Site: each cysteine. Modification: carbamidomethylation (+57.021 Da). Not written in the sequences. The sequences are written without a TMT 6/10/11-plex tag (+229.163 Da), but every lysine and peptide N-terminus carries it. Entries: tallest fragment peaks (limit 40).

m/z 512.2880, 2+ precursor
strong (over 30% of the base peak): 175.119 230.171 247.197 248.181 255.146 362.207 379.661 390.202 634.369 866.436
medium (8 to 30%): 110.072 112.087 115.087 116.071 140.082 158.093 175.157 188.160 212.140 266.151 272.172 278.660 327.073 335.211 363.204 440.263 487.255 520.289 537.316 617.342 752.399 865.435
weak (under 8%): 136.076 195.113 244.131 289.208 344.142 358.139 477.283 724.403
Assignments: [(390.202, "b1"), (634.369, "y6"), (230.171, "intact tag"), (362.207, "a1"), (255.146, "y2-NH3"), (175.119, "y1"), (363.204, "internal PPPA"), (752.399, "b5"), (617.342, "y6-NH3"), (158.093, "y1-NH3"), (272.172, "y2"), (537.316, "y5"), (487.255, "b2"), (266.151, "internal PPA"), (520.289, "y5-NH3"), (440.263, "y4"), (112.087, "imm R-NH3"), (724.403, "a5"), (195.113, "internal PP")]
Peptide call: CPPPAPR, probability 99%
Modified residues: only the fixed ones | Matched intensity: 61% | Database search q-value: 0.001 | Species: Mus musculus | Residues whose order the peaks leave open: P4-A5

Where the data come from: Digestion enzyme: trypsin. The mass spectrometer was Q Exactive HF.